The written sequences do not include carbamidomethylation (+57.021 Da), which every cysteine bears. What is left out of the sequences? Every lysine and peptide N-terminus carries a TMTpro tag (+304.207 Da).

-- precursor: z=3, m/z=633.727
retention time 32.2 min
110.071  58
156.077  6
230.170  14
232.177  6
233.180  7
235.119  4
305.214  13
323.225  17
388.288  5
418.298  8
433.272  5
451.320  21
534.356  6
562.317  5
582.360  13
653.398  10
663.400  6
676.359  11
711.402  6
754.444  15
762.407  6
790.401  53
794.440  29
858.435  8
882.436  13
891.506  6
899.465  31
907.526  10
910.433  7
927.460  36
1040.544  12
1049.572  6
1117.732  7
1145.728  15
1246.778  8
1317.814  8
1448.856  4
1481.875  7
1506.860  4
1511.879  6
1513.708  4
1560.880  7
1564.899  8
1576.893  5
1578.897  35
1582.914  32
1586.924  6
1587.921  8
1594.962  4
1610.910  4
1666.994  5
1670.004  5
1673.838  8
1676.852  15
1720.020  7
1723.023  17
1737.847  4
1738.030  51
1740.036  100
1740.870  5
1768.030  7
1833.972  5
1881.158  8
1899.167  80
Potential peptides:
1. IKGTHTAMK	confident, 99%
Calculated monoisotopic mass: 1898.1593 Da | Source protein: Electron transfer flavoprotein-ubiquinone oxidoreductase, mitochondrial (Etfdh, Q6UPE1) | Organism: Rattus norvegicus
What each peak is: H immonium at 110.071 | whole tag at 305.214 | b1 at 418.298 | y1 at 451.320 | y2 at 582.360 | y3 at 653.398 | y4 at 754.444 | y5 at 891.506 | y7 at 1049.572 | a5 at 1117.732 | b5 at 1145.728 | b6 at 1246.778 | b7 at 1317.814 | b8 at 1448.856 | y8 at 1481.875 | precursor at 1899.167
Likely interfering peptide: QENNHLMEM(+15.99)K [z=3] - b2 at 562.317 | b3 at 676.359 | b4 at 790.401 | y4 at 858.435 | b5 at 927.460 | b6 at 1040.544

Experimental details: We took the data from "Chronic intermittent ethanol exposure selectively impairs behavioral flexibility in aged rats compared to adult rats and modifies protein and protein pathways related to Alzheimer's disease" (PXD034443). The specimen is from Rattus norvegicus. Conditions of this sample: material: hippocampus; time: aged (70 weeks old at start); tmt mix: ethanol gavage and water gavage rats; fraction: 22. Cleavage enzyme: trypsin. These spectra were measured on Q Exactive HF.